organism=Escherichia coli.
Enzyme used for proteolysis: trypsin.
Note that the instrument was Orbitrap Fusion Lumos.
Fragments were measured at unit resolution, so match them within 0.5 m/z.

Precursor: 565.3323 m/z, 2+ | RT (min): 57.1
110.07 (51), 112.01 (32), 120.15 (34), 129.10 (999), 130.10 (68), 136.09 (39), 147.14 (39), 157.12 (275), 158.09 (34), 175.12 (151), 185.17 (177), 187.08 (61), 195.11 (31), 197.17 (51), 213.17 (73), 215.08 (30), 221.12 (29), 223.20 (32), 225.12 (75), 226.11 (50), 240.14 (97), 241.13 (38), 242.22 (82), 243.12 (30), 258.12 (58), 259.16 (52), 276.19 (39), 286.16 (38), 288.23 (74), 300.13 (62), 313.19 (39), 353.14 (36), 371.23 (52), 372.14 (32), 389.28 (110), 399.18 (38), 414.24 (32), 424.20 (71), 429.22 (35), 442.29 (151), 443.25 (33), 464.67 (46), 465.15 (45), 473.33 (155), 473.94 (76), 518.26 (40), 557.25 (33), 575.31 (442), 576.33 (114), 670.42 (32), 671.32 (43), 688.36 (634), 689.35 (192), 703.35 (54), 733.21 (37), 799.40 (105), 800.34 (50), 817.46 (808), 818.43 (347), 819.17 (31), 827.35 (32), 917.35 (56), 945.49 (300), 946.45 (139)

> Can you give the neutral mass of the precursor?
In daltons, 1128.650, from (m/z − 1.00728) × 2.

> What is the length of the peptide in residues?
10 residues long.

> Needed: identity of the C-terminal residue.
Residue: arginine (R).

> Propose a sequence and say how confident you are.
ALKELGEITR - 99%

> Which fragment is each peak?
  175.12 y1
  276.19 y2
  389.28 y3
  518.26 y4
  575.31 y5
  688.36 y6
  817.46 y7
  945.49 y8
  473.33 y8++
  185.17 b2
  313.19 b3
  442.29 b4
  258.12 y2-H2O
  670.42 y6-H2O
  799.40 y7-H2O
  424.20 b4-H2O
  414.24 a4
  157.12 a2 or y1-H2O
  443.25 b4 iso1
  576.33 y5 iso1
  689.35 y6 iso1
  818.43 y7 iso1
  946.45 y8 iso1